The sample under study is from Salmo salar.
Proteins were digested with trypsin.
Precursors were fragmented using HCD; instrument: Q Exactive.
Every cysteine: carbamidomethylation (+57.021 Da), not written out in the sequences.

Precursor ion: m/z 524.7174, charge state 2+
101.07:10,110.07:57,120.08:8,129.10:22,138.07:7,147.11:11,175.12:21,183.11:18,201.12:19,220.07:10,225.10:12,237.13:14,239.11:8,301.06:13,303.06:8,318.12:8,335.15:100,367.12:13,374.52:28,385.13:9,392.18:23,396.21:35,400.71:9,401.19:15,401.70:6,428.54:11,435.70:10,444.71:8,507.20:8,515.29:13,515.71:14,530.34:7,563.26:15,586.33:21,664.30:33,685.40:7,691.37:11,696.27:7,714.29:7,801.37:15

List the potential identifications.
CSHTLDCR (prob. 99%)

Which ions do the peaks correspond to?
immonium H (110.07), y1 (175.12), a2 (220.07), SH internal (225.10), HT internal (239.11), y2-NH3 (318.12), y2 (335.15), b3-H2O (367.12), b3 (385.13), y6-H2O++ (392.18), y6++ (401.19), y7-H2O++ (435.70), y7++ (444.71), p-H2O++ (515.71), y4 (563.26), y5 (664.30), b6-H2O (696.27), b6 (714.29), y6 (801.37)

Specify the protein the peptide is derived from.
Hepatocyte growth factor-like protein (LOC106582772, A0A1S3P228), residues 60 to 67.

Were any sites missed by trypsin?
No missed cleavages.

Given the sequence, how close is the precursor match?
The expected m/z is 524.7186, making the error -2.2 ppm.